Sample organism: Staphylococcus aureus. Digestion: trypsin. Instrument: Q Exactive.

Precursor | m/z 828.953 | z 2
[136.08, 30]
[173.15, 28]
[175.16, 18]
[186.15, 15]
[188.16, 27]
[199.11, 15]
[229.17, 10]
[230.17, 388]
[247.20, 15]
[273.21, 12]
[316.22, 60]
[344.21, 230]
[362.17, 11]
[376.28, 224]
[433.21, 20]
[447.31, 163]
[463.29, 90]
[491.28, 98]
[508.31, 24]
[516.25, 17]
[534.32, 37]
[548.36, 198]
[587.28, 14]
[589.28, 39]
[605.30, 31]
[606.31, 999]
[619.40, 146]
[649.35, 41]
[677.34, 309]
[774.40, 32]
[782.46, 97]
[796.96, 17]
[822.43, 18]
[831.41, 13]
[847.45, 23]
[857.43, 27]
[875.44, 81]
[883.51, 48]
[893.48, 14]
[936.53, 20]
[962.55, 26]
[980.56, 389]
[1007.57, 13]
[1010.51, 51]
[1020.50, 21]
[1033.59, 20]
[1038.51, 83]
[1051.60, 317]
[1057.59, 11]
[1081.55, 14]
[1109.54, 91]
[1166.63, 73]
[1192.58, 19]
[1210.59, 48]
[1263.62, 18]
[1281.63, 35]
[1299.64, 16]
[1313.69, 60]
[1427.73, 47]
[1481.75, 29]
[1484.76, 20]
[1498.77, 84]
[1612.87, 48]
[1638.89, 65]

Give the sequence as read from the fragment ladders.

The precursor, m/z 828.953 with charge state 2+, has neutral mass 1655.891 Da.

y ions read from the C-terminal end; the starting point is water plus a proton (19.018):
y1 376.28: +357.26 = K(+229.16)
y2 447.31: +71.03 = A
y3 548.36: +101.05 = T
y4 619.40: +71.04 = A
y5 782.46: +163.06 = Y
y6 883.51: +101.05 = T
y7 980.56: +97.05 = P
y8 1051.60: +71.04 = A
y9 1166.63: +115.03 = D
y10 1313.69: +147.06 = F
End of the y ladder to MH+: 343.21 = N with the terminal +229.16

b series, read from the N-terminus, starting from a proton (1.007):
b1 344.21: +343.20 = N with the terminal +229.16
b2 491.28: +147.07 = F
b3 606.31: +115.03 = D
b4 677.34: +71.03 = A
b5 774.40: +97.06 = P
b6 875.44: +101.04 = T
b7 1038.51: +163.07 = Y
b8 1109.54: +71.03 = A
b9 1210.59: +101.05 = T
b10 1281.63: +71.04 = A
What remains between the final b ion and the whole peptide (MH+, less water)? 357.26 = K(+229.16)

The assignment is (tmt)-NFDAPTYATAK(tmt), and calculation gives its mass as 1655.892 Da.

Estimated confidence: 0.99
Marked peaks:
m/z 606.31: b3
m/z 980.56: y7
m/z 230.17: whole tag
m/z 1051.60: y8
m/z 677.34: b4
m/z 344.21: b1
m/z 376.28: y1
m/z 548.36: y3
m/z 447.31: y2
m/z 619.40: y4
m/z 491.28: b2
m/z 782.46: y5
m/z 1109.54: b8
m/z 463.29: a2
m/z 1038.51: b7
m/z 875.44: b6
m/z 1166.63: y9
m/z 316.22: a1
m/z 1313.69: y10
m/z 1010.51: a7
m/z 883.51: y6
m/z 1210.59: b9
m/z 649.35: a4
m/z 589.28: b3-NH3
m/z 1281.63: b10
m/z 774.40: b5
m/z 136.08: immonium Y
m/z 857.43: b6-H2O
m/z 962.55: y7-H2O
m/z 847.45: a6
m/z 1020.50: b7-H2O
m/z 1033.59: y8-H2O
m/z 433.21: APTY internal
m/z 1192.58: b9-H2O
m/z 1263.62: b10-H2O
m/z 199.11: PT internal
m/z 1081.55: a8
m/z 362.17: PTY internal